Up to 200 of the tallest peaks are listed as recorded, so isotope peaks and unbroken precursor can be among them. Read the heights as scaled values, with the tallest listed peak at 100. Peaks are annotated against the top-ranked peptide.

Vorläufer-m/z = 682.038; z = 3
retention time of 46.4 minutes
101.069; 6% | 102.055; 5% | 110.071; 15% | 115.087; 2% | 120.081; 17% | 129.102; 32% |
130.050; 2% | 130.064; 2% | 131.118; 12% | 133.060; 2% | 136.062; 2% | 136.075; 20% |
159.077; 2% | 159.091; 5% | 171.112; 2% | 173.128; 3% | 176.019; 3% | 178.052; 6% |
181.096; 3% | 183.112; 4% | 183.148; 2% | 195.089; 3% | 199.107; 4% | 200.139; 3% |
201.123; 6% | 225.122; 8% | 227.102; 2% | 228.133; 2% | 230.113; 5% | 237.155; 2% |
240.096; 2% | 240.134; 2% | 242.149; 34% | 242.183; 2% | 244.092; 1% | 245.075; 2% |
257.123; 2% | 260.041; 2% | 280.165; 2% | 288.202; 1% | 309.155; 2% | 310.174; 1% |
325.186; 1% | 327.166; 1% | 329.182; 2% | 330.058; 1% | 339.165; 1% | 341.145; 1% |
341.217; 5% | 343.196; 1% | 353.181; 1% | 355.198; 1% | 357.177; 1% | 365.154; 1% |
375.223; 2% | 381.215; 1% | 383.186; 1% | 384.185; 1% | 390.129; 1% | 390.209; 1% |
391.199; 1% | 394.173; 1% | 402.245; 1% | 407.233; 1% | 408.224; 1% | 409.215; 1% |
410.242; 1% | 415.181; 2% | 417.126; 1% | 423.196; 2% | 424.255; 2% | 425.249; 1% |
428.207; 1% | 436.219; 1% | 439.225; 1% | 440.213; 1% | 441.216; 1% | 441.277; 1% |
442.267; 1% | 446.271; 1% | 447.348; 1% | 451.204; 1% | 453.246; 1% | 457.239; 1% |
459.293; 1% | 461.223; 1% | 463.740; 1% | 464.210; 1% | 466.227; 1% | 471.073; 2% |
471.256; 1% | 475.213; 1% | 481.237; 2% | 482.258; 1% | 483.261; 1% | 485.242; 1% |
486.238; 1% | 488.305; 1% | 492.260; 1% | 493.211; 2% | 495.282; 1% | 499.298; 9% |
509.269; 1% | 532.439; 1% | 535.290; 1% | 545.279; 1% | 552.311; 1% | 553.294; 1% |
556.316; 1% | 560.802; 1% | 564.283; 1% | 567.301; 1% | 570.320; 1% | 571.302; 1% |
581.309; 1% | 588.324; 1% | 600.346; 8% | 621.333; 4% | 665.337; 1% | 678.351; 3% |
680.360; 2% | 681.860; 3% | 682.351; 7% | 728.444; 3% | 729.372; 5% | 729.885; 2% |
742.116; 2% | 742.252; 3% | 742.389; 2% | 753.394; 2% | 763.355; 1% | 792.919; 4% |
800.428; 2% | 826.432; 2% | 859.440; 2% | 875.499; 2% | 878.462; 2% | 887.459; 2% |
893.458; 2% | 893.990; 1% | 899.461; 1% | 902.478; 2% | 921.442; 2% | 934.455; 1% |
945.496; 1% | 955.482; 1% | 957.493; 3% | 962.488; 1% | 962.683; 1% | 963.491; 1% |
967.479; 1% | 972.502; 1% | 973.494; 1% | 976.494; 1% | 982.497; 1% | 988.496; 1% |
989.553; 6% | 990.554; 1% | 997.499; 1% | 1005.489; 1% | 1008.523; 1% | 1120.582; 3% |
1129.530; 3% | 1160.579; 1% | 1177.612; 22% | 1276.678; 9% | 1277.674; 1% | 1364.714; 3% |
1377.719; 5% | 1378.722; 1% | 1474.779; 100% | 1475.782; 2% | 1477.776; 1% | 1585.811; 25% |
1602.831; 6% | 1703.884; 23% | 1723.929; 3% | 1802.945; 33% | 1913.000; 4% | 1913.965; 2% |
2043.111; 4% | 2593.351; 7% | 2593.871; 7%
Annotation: y4 (402.245), y5 +P (499.298), y6 +T (600.346), y7 +K (728.444), y8 +F (875.499), y9 +N (989.553), y9²⁺ (495.282), y10 +M (1120.582), y10²⁺ (560.802), y11 +G (1177.612), y12 +V (1276.678), y13 +T (1377.719), y14 +P (1474.779), y15 +Q (1602.831), y16 +T (1703.884), y17 +V (1802.945), b2 +LQ (242.149), b3 +V (341.217), b4 +T (442.267), b5 +Q (570.320), y2-H2O (171.112), y3-H2O (228.133), y11-NH3 (1160.579), y13-H2O²⁺ (680.360), y14-NH3²⁺ (729.372), y15-NH3 (1585.811), y15-H2O²⁺ (792.919), y17-NH3²⁺ (893.458), y18-H2O (1913.000), y18-NH3 (1913.965), y18-NH3²⁺ (957.493), b2-NH3 (225.122), b4-H2O (424.255), b5-H2O (552.311), b5-NH3 (553.294), b18-NH3²⁺ (955.482), internal VT-CO (173.128), internal PT-H2O (181.096), internal VT-H2O (183.112), internal PT (199.107), internal VT (201.123), internal TQ (230.113), internal TQP-H2O (309.155), internal TQP (327.166), internal QVT (329.182), internal PTVG (355.198), internal QVTQ (457.239), internal PTVGM (486.238), Imm-F (120.081), y9 M+1 (990.554), y12 M+1 (1277.674), y13 M+1 (1378.722), y14 M+1 (1475.782)
Call: LQVTQPTVGMNFKTPRGAV
Assignment confidence: firm, 99%
Modifications: none; Molecular formula: C90H150N26O26S; Calculated mass: 2043.0935 Da; Intensity explained: 59%; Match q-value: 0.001; Protein: Small ribosomal subunit protein eS17 (Rps17, P63276); Position in protein: 117-135; Precursor neutral mass: 2043.092 Da; Order taken from the database: L1-Q2, R16-V19

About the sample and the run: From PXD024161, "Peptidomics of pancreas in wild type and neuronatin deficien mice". The biological material was derived from Mus musculus. Experimental condition: material: pancreas; extract: peptides, guanidine HCl extraction and solid phase extraction, reduced and alkylated. Undigested sample; no protease applied. Instrument of acquisition: Q Exactive.